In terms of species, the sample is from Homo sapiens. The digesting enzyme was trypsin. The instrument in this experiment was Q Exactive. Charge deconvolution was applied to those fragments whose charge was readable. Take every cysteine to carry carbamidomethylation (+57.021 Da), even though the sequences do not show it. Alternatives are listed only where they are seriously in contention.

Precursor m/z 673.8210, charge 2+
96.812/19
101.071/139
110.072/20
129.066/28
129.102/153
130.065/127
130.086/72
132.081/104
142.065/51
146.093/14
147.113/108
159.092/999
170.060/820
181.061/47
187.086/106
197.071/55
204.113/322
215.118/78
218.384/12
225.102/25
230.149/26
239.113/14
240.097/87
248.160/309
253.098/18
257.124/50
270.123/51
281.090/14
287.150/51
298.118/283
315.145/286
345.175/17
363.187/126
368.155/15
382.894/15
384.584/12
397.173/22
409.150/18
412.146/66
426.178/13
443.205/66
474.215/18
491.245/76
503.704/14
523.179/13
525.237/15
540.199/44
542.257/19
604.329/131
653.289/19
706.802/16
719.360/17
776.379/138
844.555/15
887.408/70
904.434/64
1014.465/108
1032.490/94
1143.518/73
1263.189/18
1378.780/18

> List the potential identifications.
WQQQGDLQDTK
Confidence: secure

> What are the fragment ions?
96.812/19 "unknown"
101.071/139 "imm(Q)"
110.072/20 "unknown"
129.066/28 "unknown"
129.102/153 "y1-H2O"
130.065/127 "unknown"
130.086/72 "y1-NH3"
132.081/104 "unknown"
142.065/51 "unknown"
146.093/14 "unknown"
147.113/108 "y1"
159.092/999 "imm(W)"
170.060/820 "unknown"
181.061/47 "unknown"
187.086/106 "unknown"
197.071/55 "unknown"
204.113/322 "unknown"
215.118/78 "unknown"
218.384/12 "unknown"
225.102/25 "unknown"
230.149/26 "y2-H2O"
239.113/14 "unknown"
240.097/87 "unknown"
248.160/309 "y2"
253.098/18 "unknown"
257.124/50 "int. QQ"
270.123/51 "unknown"
281.090/14 "unknown"
287.150/51 "a2"
298.118/283 "b2-NH3"
315.145/286 "b2"
345.175/17 "y3-H2O"
363.187/126 "y3"
368.155/15 "unknown"
382.894/15 "unknown"
384.584/12 "unknown"
397.173/22 "unknown"
409.150/18 "unknown"
412.146/66 "unknown"
426.178/13 "b3-NH3"
443.205/66 "b3"
474.215/18 "y4-NH3"
491.245/76 "y4"
503.704/14 "unknown"
523.179/13 "unknown"
525.237/15 "unknown"
540.199/44 "unknown"
542.257/19 "unknown"
604.329/131 "y5"
653.289/19 "unknown"
706.802/16 "unknown"
719.360/17 "y6"
776.379/138 "y7"
844.555/15 "unknown"
887.408/70 "y8-NH3"
904.434/64 "y8"
1014.465/108 "unknown"
1032.490/94 "y9"
1143.518/73 "y10-NH3"
1263.189/18 "unknown"
1378.780/18 "unknown"

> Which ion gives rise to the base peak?
m/z 159.092 is labelled imm(W), which refers to the immonium ion of tryptophan.

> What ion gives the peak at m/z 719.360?
Ion: y6. m/z: 719.360. Corresponds to the last 6 residues (DLQDTK), charge 1+.

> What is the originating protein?
Secretogranin-1 (CHGB, P05060), residues 483 to 493.

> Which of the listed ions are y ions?
y1, y2, y3, y4, y5, y6, y7, y8 and y9.